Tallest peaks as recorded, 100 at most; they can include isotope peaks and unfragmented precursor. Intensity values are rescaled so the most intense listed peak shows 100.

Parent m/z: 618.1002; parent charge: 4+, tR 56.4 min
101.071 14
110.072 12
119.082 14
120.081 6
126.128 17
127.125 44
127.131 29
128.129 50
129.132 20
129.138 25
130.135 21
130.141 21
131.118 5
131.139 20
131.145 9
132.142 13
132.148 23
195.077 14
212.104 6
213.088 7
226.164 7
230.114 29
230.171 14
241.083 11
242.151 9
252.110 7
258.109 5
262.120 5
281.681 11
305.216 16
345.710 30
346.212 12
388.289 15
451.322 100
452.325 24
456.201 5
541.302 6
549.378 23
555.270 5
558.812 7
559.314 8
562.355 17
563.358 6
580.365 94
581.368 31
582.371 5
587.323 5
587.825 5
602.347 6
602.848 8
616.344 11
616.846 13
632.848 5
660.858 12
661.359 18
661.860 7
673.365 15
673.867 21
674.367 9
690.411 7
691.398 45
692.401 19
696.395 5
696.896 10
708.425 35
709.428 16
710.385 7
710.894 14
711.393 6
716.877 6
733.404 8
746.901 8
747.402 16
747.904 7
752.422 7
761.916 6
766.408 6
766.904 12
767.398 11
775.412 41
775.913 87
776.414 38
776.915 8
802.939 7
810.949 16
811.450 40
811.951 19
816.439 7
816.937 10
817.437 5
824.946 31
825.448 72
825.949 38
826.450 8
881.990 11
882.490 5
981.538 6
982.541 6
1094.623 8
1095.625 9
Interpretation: TQFGDK[+304.2071]IHNFGVIQEK[+304.2071]
Confidence: 99%
Mods: a TMTpro tag on K6 and a TMTpro tag on K16 | Intensity explained: 63% | Backbone bonds with an ion: 11 of 15 | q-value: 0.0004 | Source protein: Very long-chain specific acyl-CoA dehydrogenase, mitochondrial (Acadvl, P50544) | Residues: 368-383 | Neutral mass: 2468.372 Da | Order not fixed by the main ion series: T1-Q2, F3-K6
Matched peaks: imm. Q 101.071, imm. H 110.072, imm. F 120.081, tag reporter 126.128, tag reporter 127.125, tag reporter 127.131, tag reporter 128.129, tag reporter 129.132, tag reporter 129.138, tag reporter 130.135, tag reporter 130.141, tag reporter 131.139, tag reporter 131.145, tag reporter 132.142, tag reporter 132.148, b2-H2O 212.104, b2-NH3 213.088, y1^2+ 226.164, b2 230.114, internal-IQ 242.151, internal-HN 252.110, internal-QE 258.109, internal-NF 262.120, y2-H2O^2+ 281.681, tag ion 305.216, y3-H2O^2+ 345.710, y3-H2O^2+ isotope 346.212, y1 451.322, y1 isotope 452.325, internal-HNFG 456.201, y2-H2O 562.355, y2-H2O isotope 563.358, y2 580.365, y2 isotope 581.368, y2 2nd isotope 582.371, b8^2+ 616.344, b8^2+ isotope 616.846, b9^2+ 673.365, b9^2+ isotope 673.867, b9^2+ 2nd isotope 674.367, y3-H2O 690.411, y3-NH3 691.398, y3-NH3 isotope 692.401, y3 708.425, y3 isotope 709.428, b10^2+ 746.901, b11-H2O^2+ 766.408, b11-NH3^2+ 766.904, b11^2+ 775.412, b12-NH3^2+ 816.439, b12-NH3^2+ isotope 816.937, b12-NH3^2+ 2nd isotope 817.437, b12^2+ 824.946, b6 981.538, b6 isotope 982.541, b7 1094.623, b7 isotope 1095.625

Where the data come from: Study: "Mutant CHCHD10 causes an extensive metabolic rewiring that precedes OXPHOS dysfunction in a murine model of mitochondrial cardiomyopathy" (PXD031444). The sample originates from Mus musculus. Experimental condition: material: heart. Protease used: trypsin. Run on Orbitrap Fusion Lumos, fragmented with HCD.